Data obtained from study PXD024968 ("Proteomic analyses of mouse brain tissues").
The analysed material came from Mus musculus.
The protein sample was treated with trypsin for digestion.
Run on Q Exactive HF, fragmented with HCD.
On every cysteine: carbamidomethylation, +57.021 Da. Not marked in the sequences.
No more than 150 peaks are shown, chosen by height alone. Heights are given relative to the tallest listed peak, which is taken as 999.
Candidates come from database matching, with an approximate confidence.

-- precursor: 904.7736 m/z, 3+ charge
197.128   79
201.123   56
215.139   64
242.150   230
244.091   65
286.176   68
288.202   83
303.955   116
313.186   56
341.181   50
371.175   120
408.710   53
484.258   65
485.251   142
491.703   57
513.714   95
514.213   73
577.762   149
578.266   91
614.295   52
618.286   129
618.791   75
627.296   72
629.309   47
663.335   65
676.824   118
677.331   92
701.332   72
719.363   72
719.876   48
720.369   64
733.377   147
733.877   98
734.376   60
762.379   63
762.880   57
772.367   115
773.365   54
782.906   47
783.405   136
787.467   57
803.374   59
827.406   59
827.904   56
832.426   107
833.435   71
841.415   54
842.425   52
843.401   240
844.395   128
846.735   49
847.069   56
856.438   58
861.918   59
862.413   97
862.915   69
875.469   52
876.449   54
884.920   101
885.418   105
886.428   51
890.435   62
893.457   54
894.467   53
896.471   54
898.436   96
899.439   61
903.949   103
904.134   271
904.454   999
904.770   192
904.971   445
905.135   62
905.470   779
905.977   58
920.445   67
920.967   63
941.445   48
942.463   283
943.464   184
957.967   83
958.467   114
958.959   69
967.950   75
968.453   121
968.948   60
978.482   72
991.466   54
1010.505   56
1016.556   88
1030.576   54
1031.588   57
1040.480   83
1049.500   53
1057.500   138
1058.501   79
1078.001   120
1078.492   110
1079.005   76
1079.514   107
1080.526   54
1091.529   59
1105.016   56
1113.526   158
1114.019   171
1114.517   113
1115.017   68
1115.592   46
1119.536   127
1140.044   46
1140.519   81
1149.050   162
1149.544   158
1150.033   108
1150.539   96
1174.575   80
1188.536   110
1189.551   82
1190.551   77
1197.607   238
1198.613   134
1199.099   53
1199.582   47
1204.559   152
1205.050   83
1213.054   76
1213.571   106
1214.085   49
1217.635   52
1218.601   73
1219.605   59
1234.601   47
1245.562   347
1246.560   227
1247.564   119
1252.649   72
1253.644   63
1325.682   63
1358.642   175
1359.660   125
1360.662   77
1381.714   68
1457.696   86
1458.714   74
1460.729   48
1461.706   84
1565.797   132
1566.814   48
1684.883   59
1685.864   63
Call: TAIQAAGYP[+15.9949]DKVVIGMDVAASEFYR and an aluminium ion in place of three protons (+23.958 Da), position not fixed by the fragments (40%)
Annotation: 242.150: int(VAA), 286.176: b(3), 313.186: int(AIQ), 485.251: y(3), 614.295: y(4), 701.332: y(5), 772.367: y(6), 773.365: y(6) iso1, 843.401: y(7), 904.770: precursor^3+, 942.463: y(8), 943.464: y(8) iso1, 1040.480: y(9)-NH3, 1057.500: y(9), 1058.501: y(9) iso1, 1188.536: y(10), 1245.562: y(11), 1246.560: y(11) iso1, 1247.564: y(11) iso2, 1358.642: y(12), 1457.696: y(13), 1684.883: y(15)